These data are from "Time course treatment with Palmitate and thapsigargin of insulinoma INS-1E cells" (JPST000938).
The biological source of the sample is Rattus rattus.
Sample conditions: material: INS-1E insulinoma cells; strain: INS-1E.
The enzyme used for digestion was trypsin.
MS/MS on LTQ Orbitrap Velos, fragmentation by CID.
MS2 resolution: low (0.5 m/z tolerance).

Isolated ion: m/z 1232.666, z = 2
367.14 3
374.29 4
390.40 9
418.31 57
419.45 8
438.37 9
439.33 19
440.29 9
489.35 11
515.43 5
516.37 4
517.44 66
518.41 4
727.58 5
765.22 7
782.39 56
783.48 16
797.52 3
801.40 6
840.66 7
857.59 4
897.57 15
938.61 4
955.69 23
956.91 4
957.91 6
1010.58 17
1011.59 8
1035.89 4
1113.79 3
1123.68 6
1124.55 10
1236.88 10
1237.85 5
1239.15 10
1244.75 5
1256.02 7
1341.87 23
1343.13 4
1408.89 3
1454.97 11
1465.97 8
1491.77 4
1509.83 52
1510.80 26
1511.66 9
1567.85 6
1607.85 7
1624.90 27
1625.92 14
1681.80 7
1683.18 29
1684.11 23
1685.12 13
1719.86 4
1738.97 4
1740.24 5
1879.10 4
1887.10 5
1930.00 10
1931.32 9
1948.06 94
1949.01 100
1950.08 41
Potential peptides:
- (+304.21)-LVPLLDTGDIIIDGGNSEYR	0.99
Modified residues: an iTRAQ 8-plex tag on the N-terminus
Calculated mass: 2463.3164 Da
Intensity explained: 77%
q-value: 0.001
Assignments:
a1	390.40
b1	418.31
b1 M+1	419.45
a2	489.35
b2	517.44
b2 M+1	518.41
b4	727.58
y7	782.39
y7 M+1	783.48
b5	840.66
y8	897.57
b6	955.69
y9	1010.58
y9 M+1	1011.59
b8	1113.79
y10	1123.68
y11	1236.88
y11 M+1	1237.85
b10	1341.87
y13	1408.89
b11	1454.97
y14-H2O	1491.77
y14	1509.83
y14 M+1	1510.80
y15-NH3	1607.85
y15	1624.90
y15 M+1	1625.92
b13	1683.18
b13 M+1	1684.11
y16-H2O	1719.86
b14	1740.24
y18-H2O	1930.00
y18	1948.06
y18 M+1	1949.01